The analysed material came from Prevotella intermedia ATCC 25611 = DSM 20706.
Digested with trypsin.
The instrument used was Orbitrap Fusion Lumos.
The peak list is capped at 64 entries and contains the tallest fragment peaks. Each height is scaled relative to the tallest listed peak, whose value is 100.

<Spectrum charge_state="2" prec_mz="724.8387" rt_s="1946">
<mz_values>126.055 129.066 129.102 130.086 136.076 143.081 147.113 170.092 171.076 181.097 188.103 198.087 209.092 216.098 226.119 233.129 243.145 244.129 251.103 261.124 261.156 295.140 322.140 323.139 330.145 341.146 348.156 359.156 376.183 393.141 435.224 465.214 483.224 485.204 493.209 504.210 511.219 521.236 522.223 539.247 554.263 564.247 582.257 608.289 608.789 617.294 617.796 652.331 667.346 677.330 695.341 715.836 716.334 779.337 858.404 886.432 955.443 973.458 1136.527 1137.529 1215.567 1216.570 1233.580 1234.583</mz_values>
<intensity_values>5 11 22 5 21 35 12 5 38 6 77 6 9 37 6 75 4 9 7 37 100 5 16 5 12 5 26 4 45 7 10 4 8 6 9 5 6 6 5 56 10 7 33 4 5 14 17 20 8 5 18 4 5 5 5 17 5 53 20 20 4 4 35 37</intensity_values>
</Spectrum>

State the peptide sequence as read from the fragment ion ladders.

Neutral mass 1447.663 Da (precursor m/z 724.8387, 2+).

Beginning at water plus a proton (19.018), read the y ions from the C-terminus:
y1 147.113: +128.095 = K
y2 261.156: +114.043 = N
y3 376.183: +115.027 = possibly D
y4 539.247: +163.064 = Y
y5 652.331: +113.084 = L/I
y7 886.432: +234.101 = a gap (could be A + Y, or F + S, or H + P, in either order)
y8 973.458: +87.026 = S
y9 1136.527: +163.069 = Y
y10 1233.580: +97.053 = P
Difference between MH+ and the last y ion: 215.09 = a gap (could be N + T, or Q + S, in either order)

Together the steps give <215.09>PYS<234.101>LY<115.027>NK, with each open stretch written as its mass. L is written for L/I.

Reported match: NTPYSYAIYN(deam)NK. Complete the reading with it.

NT accounts for the 215.09 gap (calc. 215.091).
YA accounts for the 234.101 gap (calc. 234.100).
N(deam) accounts for the 115.027 gap (calc. 115.027).
Whole peptide: calculated 1447.662 Da, measured 1447.663.

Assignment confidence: 98%
Assigned peaks:
  129.102 y1-H2O
  130.086 y1-NH3
  136.076 Y immonium
  147.113 y1
  188.103 a2
  198.087 b2-H2O
  216.098 b2
  233.129 int. PY-CO
  243.145 y2-H2O
  244.129 y2-NH3
  251.103 int. YS
  261.124 int. PY
  261.156 y2
  295.140 b3-H2O
  322.140 int. SYA
  330.145 int. PYS-H2O
  348.156 int. PYS
  359.156 y3-NH3
  376.183 y3
  393.141 int. YN(deam)N
  435.224 int. SYAI
  485.204 int. YSYA
  511.219 int. PYSY
  521.236 y4-H2O
  522.223 y4-NH3
  539.247 y4
  582.257 int. PYSYA
  608.289 y10-H2O++
  608.789 y10-H2O++ isotope
  617.294 y10++
  617.796 y10++ isotope
  652.331 y5
  695.341 int. PYSYAI
  715.836 p-H2O++
  716.334 p-H2O++ isotope
  779.337 b7-H2O
  886.432 y7
  973.458 y8
  1136.527 y9
  1137.529 y9 isotope
  1215.567 y10-H2O
  1216.570 y10-H2O isotope
  1233.580 y10
  1234.583 y10 isotope